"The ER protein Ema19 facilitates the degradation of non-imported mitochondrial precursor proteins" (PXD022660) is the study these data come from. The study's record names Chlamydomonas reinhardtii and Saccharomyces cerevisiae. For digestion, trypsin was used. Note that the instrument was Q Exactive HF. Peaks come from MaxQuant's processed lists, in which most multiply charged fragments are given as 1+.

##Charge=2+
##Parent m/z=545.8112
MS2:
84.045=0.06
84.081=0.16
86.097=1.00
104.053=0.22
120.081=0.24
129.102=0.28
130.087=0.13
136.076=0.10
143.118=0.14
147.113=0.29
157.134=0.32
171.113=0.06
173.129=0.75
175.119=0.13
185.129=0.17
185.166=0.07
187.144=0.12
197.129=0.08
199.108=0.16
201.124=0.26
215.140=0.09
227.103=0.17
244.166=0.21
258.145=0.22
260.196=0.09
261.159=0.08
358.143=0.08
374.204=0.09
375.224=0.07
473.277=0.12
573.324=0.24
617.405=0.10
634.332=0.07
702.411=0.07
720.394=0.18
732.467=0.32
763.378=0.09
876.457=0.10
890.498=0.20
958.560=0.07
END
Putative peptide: SLGIFPTVEK - very high, 99%
Modified residues: none
Formula: C51H83N11O15
Bond coverage: 6 of 9
Protein: Nuclear protein STH1/NPS1 (STH1, P32597)
Protein's organism: Saccharomyces cerevisiae
Measured neutral mass: 1089.608 Da
Order not shown by the fragments: S1-L2, P6-T7, V8-E9
Annotation: 86.097: imm(L/I) | 173.129: a2 | 147.113: y1 | 129.102: y1-H2O | 201.124: b2 | 573.324: y5 | 120.081: imm(F) | 258.145: b3 | 890.498: y8 | 720.394: y6 | 199.108: PT internal | 84.081: imm(K-NH3) | 143.118: LG-CO internal | 130.087: y1-NH3 | 261.159: IF internal | 375.224: y3 | 84.045: imm(E-H2O) | 171.113: LG internal